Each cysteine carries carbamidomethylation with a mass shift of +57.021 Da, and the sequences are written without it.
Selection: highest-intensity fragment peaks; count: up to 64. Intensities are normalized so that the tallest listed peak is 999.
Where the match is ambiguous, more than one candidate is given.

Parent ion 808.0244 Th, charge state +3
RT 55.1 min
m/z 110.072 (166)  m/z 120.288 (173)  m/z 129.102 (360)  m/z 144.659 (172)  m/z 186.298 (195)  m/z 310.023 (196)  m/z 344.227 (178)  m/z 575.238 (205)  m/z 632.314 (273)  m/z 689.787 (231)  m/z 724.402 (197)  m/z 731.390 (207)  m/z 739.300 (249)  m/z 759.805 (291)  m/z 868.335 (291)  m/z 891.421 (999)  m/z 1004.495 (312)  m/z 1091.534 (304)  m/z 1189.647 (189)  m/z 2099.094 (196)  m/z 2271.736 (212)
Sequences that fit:
* HKDNEDESSSTTSLCVEDIQK (fairly high, 90%)
Calculated mass: 2421.0602 Da
Intensity explained: 56%
Backbone bonds with an ion: 7 of 20
Species: Mus musculus
Order taken from the database: H1-D6, S8-T12, E17-K21
Annotated peaks:
immonium H: 110.072
y1-18: 129.102
y5: 632.314
y6: 731.390
b6: 739.300
b7: 868.335
y7: 891.421
y8: 1004.495
y9: 1091.534

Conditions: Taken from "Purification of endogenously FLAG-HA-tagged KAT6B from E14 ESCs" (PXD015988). The sample under study is from Mus musculus. Protease for the digest: trypsin. Which instrument and fragmentation? Orbitrap Fusion Lumos and HCD.